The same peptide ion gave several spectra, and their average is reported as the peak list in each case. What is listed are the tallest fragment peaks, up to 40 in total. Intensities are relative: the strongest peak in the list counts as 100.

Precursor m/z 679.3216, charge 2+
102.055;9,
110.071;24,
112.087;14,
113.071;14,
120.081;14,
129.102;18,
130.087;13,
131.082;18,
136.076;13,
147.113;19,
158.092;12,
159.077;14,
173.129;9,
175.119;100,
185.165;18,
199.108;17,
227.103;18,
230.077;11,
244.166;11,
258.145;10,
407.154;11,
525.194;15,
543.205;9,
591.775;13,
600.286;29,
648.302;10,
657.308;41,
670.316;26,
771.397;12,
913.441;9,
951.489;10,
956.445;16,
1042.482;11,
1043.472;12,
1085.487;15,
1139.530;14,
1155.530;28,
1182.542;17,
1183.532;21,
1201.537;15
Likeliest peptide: GTPEYNISLGER plus a sodium ion in place of a proton (+21.982 Da), site not determined [90%]
Source protein: Peptidoglycan-associated lipoprotein (pal, P0A912)
Organism: Escherichia coli
Assignments:
175.119  y1
951.489  y8
600.286  y10^2
159.077  b2
407.154  b4
1183.532  b11
158.092  y1-NH3
771.397  y7-NH3
1085.487  y9-NH3
1182.542  y10-NH3
591.775  y10-NH3^2
131.082  a2
1155.530  a11
670.316  prec-H2O^2
199.108  internal-TP
258.145  internal-SLG
102.055  Imm-E
112.087  Imm-R-NH3
136.076  Imm-Y

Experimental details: Species: Escherichia coli. These are HCD spectra.